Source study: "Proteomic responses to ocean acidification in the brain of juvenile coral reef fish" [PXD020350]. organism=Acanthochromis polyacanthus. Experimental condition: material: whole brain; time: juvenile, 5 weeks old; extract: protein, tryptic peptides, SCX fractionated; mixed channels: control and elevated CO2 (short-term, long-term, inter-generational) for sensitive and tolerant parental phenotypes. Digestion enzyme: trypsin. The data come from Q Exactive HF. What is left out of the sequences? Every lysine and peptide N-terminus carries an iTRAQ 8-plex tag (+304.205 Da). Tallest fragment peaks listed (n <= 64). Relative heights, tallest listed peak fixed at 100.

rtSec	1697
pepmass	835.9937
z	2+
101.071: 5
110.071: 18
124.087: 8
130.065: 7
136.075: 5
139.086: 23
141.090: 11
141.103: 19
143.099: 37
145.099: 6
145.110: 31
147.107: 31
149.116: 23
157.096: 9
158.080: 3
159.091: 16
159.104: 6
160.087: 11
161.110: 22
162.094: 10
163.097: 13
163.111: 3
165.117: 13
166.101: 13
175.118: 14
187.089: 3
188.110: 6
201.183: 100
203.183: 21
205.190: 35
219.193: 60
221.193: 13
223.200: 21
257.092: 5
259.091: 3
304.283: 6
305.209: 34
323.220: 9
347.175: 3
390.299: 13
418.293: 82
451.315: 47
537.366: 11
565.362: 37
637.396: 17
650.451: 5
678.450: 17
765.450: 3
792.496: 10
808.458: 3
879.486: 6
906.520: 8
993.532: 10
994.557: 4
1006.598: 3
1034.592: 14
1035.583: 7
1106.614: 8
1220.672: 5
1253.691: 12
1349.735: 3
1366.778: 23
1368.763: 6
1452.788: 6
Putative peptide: LFINNQWK
ID confidence: 99%
Mods: only the fixed ones | Molecular formula: C65[13C]14H123N19[15N]2O18 | Calculated monoisotopic mass: 1669.9765 Da | Intensity explained: 35% | Bonds covered: 7 of 7 | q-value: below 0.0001 | Organism: Acanthochromis polyacanthus | Order taken from the database: none
Explained peaks:
101.071 → imm(Q)
159.091 → imm(W)
305.209 → intact tag
390.299 → a1
418.293 → b1
451.315 → y1
537.366 → a2
565.362 → b2
637.396 → y2
650.451 → a3
678.450 → b3
765.450 → y3
792.496 → b4
879.486 → y4
906.520 → b5
993.532 → y5
1006.598 → a6
1034.592 → b6
1106.614 → y6
1220.672 → b7
1253.691 → y7